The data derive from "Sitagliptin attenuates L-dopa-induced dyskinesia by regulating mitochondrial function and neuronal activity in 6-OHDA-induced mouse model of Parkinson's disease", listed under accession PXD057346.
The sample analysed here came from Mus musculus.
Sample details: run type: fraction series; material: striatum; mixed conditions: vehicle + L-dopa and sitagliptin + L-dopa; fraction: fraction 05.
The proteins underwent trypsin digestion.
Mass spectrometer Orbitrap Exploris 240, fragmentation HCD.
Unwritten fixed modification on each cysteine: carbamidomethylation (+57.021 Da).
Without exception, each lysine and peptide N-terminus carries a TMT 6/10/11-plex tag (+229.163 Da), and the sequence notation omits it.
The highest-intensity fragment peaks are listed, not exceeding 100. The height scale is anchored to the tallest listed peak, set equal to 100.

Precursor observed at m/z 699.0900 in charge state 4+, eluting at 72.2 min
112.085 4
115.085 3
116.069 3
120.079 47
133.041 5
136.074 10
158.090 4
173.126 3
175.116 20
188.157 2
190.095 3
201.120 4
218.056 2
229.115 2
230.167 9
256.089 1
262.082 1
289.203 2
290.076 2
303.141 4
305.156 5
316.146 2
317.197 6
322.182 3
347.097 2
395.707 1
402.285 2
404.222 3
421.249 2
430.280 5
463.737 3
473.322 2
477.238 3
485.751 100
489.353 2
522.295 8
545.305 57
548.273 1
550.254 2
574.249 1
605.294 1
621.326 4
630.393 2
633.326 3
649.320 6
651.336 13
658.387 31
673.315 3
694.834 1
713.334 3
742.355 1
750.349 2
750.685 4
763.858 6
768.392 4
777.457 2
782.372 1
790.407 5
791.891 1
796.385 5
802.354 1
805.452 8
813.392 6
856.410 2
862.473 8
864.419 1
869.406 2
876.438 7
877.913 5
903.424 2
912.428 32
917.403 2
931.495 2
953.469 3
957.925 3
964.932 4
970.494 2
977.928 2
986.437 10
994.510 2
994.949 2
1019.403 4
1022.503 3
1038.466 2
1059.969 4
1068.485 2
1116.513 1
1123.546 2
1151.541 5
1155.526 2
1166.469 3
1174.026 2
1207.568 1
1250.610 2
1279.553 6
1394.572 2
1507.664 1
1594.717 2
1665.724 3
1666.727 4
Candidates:
* SLDLFGCEVTNRSDYRETVFR: 99%
Mass error: -15.9 ppm | Share of listed intensity explained: 83% | Bonds covered: 16 of 20 | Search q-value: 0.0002 | Taxon: Mus musculus | Order taken from the database: T10-D14
Marked peaks:
ion	m/z
imm. R-NH3	112.085
imm. F	120.079
imm. C(cam)	133.041
imm. Y	136.074
y1-NH3	158.090
internal VT-CO	173.126
y1	175.116
internal VT	201.120
internal GC	218.056
internal LD	229.115
tag ion	230.167
internal CE-CO	262.082
a1	289.203
internal CE	290.076
y2-NH3	305.156
b1	317.197
y2	322.182
internal GCE	347.097
y6-NH3++	395.707
a2	402.285
y6++	404.222
y3	421.249
b2	430.280
y7-NH3++	477.238
y7++	485.751
y4	522.295
b3	545.305
y13+++	548.273
internal YRET	550.254
a4	630.393
y5-H2O	633.326
y5	651.336
b4	658.387
precursor-NH3++++	694.834
y11-NH3++	713.334
y18+++	750.349
y18+++ isotope	750.685
y12-NH3++	763.858
a5	777.457
y6-NH3	790.407
b5	805.452
y13-NH3++	813.392
b6	862.473
y14-NH3++	877.913
b14-H2O++	903.424
b14++	912.428
y7-NH3	953.469
y15-NH3++	957.925
y7	970.494
y16-NH3++	986.437
a7	994.510
y16++	994.949
b7	1022.503
y17-NH3++	1059.969
y17++	1068.485
y18-NH3++	1116.513
a8	1123.546
b8	1151.541
y9-NH3	1155.526
y19-NH3++	1174.026
b9	1250.610